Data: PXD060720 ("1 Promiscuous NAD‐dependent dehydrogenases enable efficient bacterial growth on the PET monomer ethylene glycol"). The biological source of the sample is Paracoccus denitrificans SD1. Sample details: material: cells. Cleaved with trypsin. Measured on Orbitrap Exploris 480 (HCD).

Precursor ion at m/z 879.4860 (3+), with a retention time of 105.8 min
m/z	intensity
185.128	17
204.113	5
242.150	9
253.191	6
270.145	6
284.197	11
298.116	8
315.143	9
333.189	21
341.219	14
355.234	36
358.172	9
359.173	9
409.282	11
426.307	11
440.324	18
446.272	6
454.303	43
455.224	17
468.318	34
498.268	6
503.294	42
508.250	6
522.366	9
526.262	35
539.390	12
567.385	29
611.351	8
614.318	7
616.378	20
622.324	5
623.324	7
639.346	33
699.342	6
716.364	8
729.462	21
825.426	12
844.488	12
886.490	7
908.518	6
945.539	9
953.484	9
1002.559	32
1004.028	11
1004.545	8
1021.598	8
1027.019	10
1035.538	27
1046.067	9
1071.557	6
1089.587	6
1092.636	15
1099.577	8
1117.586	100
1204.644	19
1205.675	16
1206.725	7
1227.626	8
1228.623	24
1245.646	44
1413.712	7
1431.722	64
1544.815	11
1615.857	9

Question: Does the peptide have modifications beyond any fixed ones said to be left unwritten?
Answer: No, there is none to report.

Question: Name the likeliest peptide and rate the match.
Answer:
1) ALIGLVPATGQAIWQDGTDLIGLSAR, 0.98

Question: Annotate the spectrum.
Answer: y11 = 1117.586 | y13 = 1431.722 | y12 = 1245.646 | y5 = 503.294 | b4 = 355.234 | PATGQA internal = 526.262 | b5 = 468.318 | y10 = 1002.559 | b6 = 567.385 | y20^2 = 1035.538 | y12-17 = 1228.623 | y3 = 333.189 | y7 = 729.462 | y6 = 616.378 | a5 = 440.324 | PATGQ internal = 455.224 | b2 = 185.128 | b12 = 1092.636 | y8 = 844.488 | a6 = 539.390 | y14 = 1544.815 | LIG internal = 284.197 | y20-17^2 = 1027.019 | y15 = 1615.857 | WQ internal = 315.143 | y9 = 945.539 | ATGQ internal = 358.172 | b11 = 1021.598 | y11-18 = 1099.577 | y12-18 = 1227.626 | y13^2 = 716.364 | y12^2 = 623.324 | y12-18^2 = 614.318 | y13-18 = 1413.712 | PAT internal = 270.145 | y4 = 446.272

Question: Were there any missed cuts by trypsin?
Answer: No missed cleavages.

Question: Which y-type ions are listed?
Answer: y3, y4, y5, y6, y7, y8, y9, y10, y11, y12, y13, y14, y15 and y20.

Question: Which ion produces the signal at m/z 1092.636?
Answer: Ion: b12. m/z: 1092.636. Corresponds to the first 12 residues (ALIGLVPATGQA), charge 1+.